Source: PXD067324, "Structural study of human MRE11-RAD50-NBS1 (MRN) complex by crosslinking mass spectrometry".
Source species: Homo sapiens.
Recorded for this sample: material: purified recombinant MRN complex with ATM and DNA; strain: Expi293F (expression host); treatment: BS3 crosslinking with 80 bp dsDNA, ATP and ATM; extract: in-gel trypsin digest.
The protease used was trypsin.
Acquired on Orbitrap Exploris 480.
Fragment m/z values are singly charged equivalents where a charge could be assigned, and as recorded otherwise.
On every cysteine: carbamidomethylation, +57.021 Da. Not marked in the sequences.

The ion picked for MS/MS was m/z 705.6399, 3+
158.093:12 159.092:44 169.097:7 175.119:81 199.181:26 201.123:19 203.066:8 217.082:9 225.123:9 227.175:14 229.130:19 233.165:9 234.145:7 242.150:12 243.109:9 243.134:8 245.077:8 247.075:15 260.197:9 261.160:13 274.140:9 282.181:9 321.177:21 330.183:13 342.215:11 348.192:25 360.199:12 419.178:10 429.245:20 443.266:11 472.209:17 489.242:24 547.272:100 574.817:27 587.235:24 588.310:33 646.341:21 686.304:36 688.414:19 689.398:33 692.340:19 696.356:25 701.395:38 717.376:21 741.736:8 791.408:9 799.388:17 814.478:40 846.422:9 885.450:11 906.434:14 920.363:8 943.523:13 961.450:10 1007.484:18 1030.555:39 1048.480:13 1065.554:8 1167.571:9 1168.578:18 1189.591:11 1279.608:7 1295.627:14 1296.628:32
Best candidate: MDIETNDTFSDEAVPESSK, probability 99%
Mods: none | Formula: C87H135N21O38S | Matched intensity: 19% | Bond coverage: 10 of 18 | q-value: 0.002 | Taxon: Homo sapiens | Measured neutral mass: 2113.898 Da | Residues the ladder does not order: M1-D2, I3-T8, P15-E16, S18-K19
Assigned peaks:
158.093 12 unknown
159.092 44 unknown
169.097 7 unknown
175.119 81 unknown
199.181 26 unknown
201.123 19 unknown
203.066 8 unknown
217.082 9 unknown
225.123 9 unknown
227.175 14 unknown
229.130 19 unknown
233.165 9 unknown
234.145 7 y2
242.150 12 unknown
243.109 9 unknown
243.134 8 unknown
245.077 8 unknown
247.075 15 b2
260.197 9 unknown
261.160 13 unknown
274.140 9 y5++
282.181 9 unknown
321.177 21 y3
330.183 13 unknown
342.215 11 unknown
348.192 25 unknown
360.199 12 unknown
419.178 10 unknown
429.245 20 unknown
443.266 11 unknown
472.209 17 unknown
489.242 24 unknown
547.272 100 y5
574.817 27 unknown
587.235 24 unknown
588.310 33 unknown
646.341 21 y6
686.304 36 unknown
688.414 19 unknown
689.398 33 unknown
692.340 19 unknown
696.356 25 unknown
701.395 38 unknown
717.376 21 y7
741.736 8 unknown
791.408 9 unknown
799.388 17 unknown
814.478 40 unknown
846.422 9 y8
885.450 11 unknown
906.434 14 unknown
920.363 8 b8
943.523 13 unknown
961.450 10 y9
1007.484 18 unknown
1030.555 39 unknown
1048.480 13 y10
1065.554 8 unknown
1167.571 9 unknown
1168.578 18 unknown
1189.591 11 unknown
1279.608 7 unknown
1295.627 14 unknown
1296.628 32 unknown